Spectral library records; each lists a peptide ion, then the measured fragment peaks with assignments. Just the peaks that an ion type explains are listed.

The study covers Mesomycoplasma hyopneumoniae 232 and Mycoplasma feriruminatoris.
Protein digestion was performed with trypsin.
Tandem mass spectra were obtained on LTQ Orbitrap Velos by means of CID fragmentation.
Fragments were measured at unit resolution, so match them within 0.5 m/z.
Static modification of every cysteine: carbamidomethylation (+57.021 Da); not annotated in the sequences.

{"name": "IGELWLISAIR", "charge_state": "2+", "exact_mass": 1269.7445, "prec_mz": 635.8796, "mzs": [272.14, 288.23, 300.12, 359.21, 385.27, 413.22, 446.23, 447.29, 486.27, 559.34, 560.34, 581.33, 582.31, 599.28, 600.30, 672.45, 673.39, 684.38, 694.39, 695.48, 712.40, 713.41, 807.55, 825.47, 826.48, 858.52, 859.55, 894.53, 912.58, 913.60, 965.53, 971.69, 972.56, 983.63, 984.63, 1096.75, 1097.67, 1100.67, 1157.69, 1158.79], "intensities": [0.04, 0.05, 0.27, 0.15, 0.06, 0.18, 0.68, 0.09, 0.11, 0.85, 0.16, 0.06, 0.03, 0.32, 0.08, 1.00, 0.28, 0.08, 0.07, 0.03, 0.38, 0.12, 0.05, 0.19, 0.09, 0.86, 0.33, 0.05, 0.04, 0.03, 0.03, 0.19, 0.08, 0.04, 0.03, 0.05, 0.04, 0.03, 0.08, 0.04], "annotation": ["a3", "y2", "b3", "y3", "a4", "b4", "y4", "y4 iso1", "y8(2+)", "y5", "y5 iso1", "b5-H2O", "b5-H2O iso1", "b5", "b5 iso1", "y6", "y6 iso1", "a6", "b6-H2O", "b6-H2O iso1", "b6", "b6 iso1", "b7-H2O", "b7", "b7 iso1", "y7", "y7 iso1", "b8-H2O", "b8", "b8 iso1", "b9-H2O", "y8", "y8 iso1", "b9", "b9 iso1", "b10", "b10 iso1", "y9", "y10", "y10 iso1"]}
How sure: high, 99%

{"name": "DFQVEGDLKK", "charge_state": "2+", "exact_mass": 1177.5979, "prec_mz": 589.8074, "mzs": [235.13, 263.12, 275.28, 373.23, 388.30, 391.21, 392.22, 458.73, 462.37, 473.28, 490.26, 491.32, 532.52, 542.41, 560.39, 561.40, 619.31, 671.40, 689.45, 690.47, 770.45, 788.52, 789.52, 791.40, 899.53, 900.57, 904.52, 916.57, 917.58], "intensities": [0.37, 0.14, 0.05, 0.10, 0.21, 0.26, 0.07, 0.16, 0.05, 0.07, 0.17, 0.05, 0.73, 0.07, 0.61, 0.18, 0.08, 0.17, 0.94, 0.30, 0.11, 1.00, 0.38, 0.06, 0.16, 0.08, 0.08, 0.28, 0.12], "annotation": ["a2", "b2", "y2", "b3-H2O", "y3", "b3", "b3 iso1", "y8(2+)", "a4", "b4-NH3", "b4", "b4 iso1", "y9(2+)", "y5-H2O", "y5", "y5 iso1", "b5", "y6-H2O", "y6", "y6 iso1", "y7-H2O", "y7", "y7 iso1", "b7", "y8-NH3", "y8-NH3 iso1", "b8", "y8", "y8 iso1"]}
How sure: high, 99%